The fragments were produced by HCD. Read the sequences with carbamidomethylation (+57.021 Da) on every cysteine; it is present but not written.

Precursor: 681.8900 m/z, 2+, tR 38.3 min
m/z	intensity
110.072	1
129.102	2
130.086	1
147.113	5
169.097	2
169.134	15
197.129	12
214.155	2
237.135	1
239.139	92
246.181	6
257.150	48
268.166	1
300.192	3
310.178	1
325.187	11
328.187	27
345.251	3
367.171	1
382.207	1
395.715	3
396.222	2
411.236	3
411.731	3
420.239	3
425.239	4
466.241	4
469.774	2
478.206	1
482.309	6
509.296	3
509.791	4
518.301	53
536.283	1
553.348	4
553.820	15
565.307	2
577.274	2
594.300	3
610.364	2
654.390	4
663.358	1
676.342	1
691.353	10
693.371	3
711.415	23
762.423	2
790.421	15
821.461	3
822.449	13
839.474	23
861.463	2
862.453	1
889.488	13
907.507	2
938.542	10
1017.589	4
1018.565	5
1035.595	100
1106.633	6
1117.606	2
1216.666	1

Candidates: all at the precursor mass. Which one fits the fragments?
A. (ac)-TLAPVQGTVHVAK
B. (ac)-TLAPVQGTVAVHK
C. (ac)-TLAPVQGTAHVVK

C
Matched b and y ion counts: 17 for A, 17 for B and 21 for C.

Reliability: very high
Assigned peaks: 110.072 (Imm-H) | 129.102 (y1-H2O) | 130.086 (y1-NH3) | 147.113 (y1) | 169.097 (internal AP) | 169.134 (internal PV-CO) | 197.129 (internal PV) | 237.135 (internal HV) | 239.139 (b2-H2O) | 246.181 (y2) | 257.150 (b2) | 268.166 (internal APV) | 300.192 (a3) | 310.178 (b3-H2O) | 325.187 (internal PVQ) | 328.187 (b3) | 345.251 (y3) | 367.171 (internal GTAH) | 382.207 (internal PVQG) | 396.222 (internal APVQ) | 411.236 (y8-H2O^2) | 411.731 (y8-NH3^2) | 420.239 (y8^2) | 425.239 (b4) | 469.774 (y9^2) | 482.309 (y4) | 509.296 (y10-H2O^2) | 509.791 (y10-NH3^2) | 518.301 (y10^2) | 553.348 (y5) | 553.820 (y11^2) | 610.364 (y12^2) | 654.390 (y6) | 711.415 (y7) | 821.461 (y8-H2O) | 822.449 (y8-NH3) | 839.474 (y8) | 938.542 (y9) | 1017.589 (y10-H2O) | 1018.565 (y10-NH3) | 1035.595 (y10) | 1106.633 (y11) | 1117.606 (b11) | 1216.666 (b12)